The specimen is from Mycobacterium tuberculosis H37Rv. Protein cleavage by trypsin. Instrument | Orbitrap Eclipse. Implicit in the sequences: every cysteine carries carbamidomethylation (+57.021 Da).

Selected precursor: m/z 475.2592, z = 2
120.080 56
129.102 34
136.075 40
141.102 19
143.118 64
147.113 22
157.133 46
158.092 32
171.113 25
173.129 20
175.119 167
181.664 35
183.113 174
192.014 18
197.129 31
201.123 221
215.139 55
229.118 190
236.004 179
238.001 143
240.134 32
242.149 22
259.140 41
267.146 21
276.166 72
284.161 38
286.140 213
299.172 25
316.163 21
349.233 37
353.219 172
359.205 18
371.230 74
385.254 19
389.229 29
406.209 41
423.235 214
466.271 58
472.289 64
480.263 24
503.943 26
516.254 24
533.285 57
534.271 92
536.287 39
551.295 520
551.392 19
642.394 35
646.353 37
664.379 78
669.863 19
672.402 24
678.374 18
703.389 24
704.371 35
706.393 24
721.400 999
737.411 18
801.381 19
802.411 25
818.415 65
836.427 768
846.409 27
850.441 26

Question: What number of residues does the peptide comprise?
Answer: Its length is 8 residues.

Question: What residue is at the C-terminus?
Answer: Arginine [R].

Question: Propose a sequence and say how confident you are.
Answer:
#1 LDGLQFTR: 99%

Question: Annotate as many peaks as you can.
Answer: 175.119 y1 | 276.166 y2 | 423.235 y3 | 551.295 y4 | 664.379 y5 | 721.400 y6 | 836.427 y7 | 229.118 b2 | 286.140 b3 | 158.092 y1-NH3 | 259.140 y2-NH3 | 406.209 y3-NH3 | 533.285 y4-H2O | 534.271 y4-NH3 | 267.146 y4-H2O²⁺ | 703.389 y6-H2O | 704.371 y6-NH3 | 818.415 y7-H2O | 201.123 a2 | 143.118 internal GL-CO | 171.113 internal GL | 242.149 internal LQ | 299.172 internal GLQ | 120.080 immonium F

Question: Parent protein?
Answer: Conserved protein (Rv3099c, O05777), residues 241 to 248.

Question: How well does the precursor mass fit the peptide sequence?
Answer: +1.0 ppm, based on a calculated m/z of 475.2587.

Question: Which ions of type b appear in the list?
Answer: b2 and b3.

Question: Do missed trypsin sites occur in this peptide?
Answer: Missed cleavages: none.